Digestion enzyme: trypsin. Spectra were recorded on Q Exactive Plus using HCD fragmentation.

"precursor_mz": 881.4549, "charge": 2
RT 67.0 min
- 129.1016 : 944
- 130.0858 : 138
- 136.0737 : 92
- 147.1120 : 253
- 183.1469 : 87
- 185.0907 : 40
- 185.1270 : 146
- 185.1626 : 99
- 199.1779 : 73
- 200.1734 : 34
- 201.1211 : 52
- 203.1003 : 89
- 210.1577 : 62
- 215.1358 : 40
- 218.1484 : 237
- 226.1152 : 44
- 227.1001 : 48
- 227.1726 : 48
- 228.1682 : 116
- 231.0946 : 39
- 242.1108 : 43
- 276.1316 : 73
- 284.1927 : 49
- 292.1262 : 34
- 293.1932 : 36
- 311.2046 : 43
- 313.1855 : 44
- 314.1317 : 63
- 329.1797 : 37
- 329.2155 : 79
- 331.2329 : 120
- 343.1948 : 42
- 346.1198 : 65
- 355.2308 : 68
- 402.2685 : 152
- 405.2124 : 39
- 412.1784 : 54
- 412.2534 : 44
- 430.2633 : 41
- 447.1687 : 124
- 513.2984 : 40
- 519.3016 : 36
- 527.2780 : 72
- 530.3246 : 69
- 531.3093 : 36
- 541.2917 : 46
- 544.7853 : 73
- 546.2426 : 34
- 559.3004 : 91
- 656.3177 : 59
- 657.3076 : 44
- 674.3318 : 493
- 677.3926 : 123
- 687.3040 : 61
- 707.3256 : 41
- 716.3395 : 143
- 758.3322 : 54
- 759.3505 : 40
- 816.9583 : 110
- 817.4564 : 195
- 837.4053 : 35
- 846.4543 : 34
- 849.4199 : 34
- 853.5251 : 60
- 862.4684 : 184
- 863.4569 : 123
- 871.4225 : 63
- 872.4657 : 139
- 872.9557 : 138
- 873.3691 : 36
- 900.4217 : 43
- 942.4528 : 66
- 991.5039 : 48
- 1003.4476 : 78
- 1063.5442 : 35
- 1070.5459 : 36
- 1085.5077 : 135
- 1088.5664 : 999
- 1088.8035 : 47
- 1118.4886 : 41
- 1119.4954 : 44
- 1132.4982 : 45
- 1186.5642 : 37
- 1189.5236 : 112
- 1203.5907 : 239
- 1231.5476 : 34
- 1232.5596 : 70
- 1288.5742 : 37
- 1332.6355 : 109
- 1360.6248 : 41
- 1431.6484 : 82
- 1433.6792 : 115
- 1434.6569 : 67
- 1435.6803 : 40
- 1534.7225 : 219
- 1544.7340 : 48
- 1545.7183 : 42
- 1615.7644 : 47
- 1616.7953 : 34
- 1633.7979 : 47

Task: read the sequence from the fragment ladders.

The precursor appears at m/z 881.4549 with charge 2+; its neutral mass is 1760.895 Da.

y series read C-terminus first; origin at water plus a proton (19.018):
y1 147.1120: +128.0942 = K
y2 218.1484: +71.0364 = A
y3 331.2329: +113.0845 = L/I
y4 402.2685: +71.0356 = A
y5 530.3246: +128.0561 = Q
y6 677.3926: +147.0680 = F
y8 862.4684: +185.0758 = possibly A + N, or G + Q (order not shown)
y9 991.5039: +129.0355 = E
y10 1088.5664: +97.0625 = P
y11 1203.5907: +115.0243 = D
y12 1332.6355: +129.0448 = E
y13 1433.6792: +101.0437 = T
y14 1534.7225: +101.0433 = T
y15 1633.7979: +99.0754 = V
MH+ minus the last y ion: 128.10 = K

We read the b series from the N-terminus, starting from a proton (1.007):
b2 228.1682: +227.1609 = possibly K + V (order not shown)
b3 329.2155: +101.0473 = T
b4 430.2633: +101.0478 = T
b5 559.3004: +129.0371 = E
b6 674.3318: +115.0314 = D
b8 900.4217: +226.0899 = possibly E + P (order not shown)
b10 1085.5077: +185.0860 = possibly A + N, or G + Q (order not shown)
b11 1232.5596: +147.0519 = F
b12 1360.6248: +128.0652 = Q
b13 1431.6484: +71.0236 = A
b14 1544.7340: +113.0856 = L/I
b15 1615.7644: +71.0304 = A
What remains between the final b ion and the whole peptide (MH+, less water)? 128.13 = K

Putting the steps together: KVTTEDPE[185.0860 Da]FQALAK. This is not a full sequence. L stands for leucine or isoleucine, which have the same mass.

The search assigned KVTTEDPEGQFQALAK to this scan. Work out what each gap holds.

GQ weighs 185.080, for the gap of 185.0860.
Its calculated mass is 1760.894 Da, and the precursor gives 1760.895.

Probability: 0.99
Interpreted peaks: 129.1016 y1-H2O | 130.0858 y1-NH3 | 147.1120 y1 | 185.0907 int(TT-H2O) | 185.1270 int(AL) | 200.1734 a2 | 201.1211 y2-NH3 | 203.1003 int(TT) | 210.1577 b2-H2O | 218.1484 y2 | 227.1001 int(PE) | 228.1682 b2 | 231.0946 int(TE) | 276.1316 int(QF) | 311.2046 b3-H2O | 313.1855 int(QAL) | 329.2155 b3 | 331.2329 y3 | 346.1198 int(TED) | 402.2685 y4 | 412.1784 int(PEGQ) | 412.2534 b4-H2O | 430.2633 b4 | 447.1687 int(TTED) | 513.2984 y5-NH3 | 530.3246 y5 | 531.3093 a5 | 541.2917 b5-H2O | 544.7853 y10^2 | 559.3004 b5 | 656.3177 b6-H2O | 657.3076 b6-NH3 | 674.3318 b6 | 677.3926 y6 | 687.3040 int(PEGQFQ) | 707.3256 b13-H2O^2 | 716.3395 b13^2 | 759.3505 y14-NH3^2 | 862.4684 y8 | 900.4217 b8 | 991.5039 y9 | 1070.5459 y10-H2O | 1085.5077 b10 | 1088.5664 y10 | 1186.5642 y11-NH3 | 1203.5907 y11 | 1232.5596 b11 | 1332.6355 y12 | 1360.6248 b12 | 1431.6484 b13 | 1433.6792 y13 | 1534.7225 y14 | 1544.7340 b14 | 1615.7644 b15 | 1633.7979 y15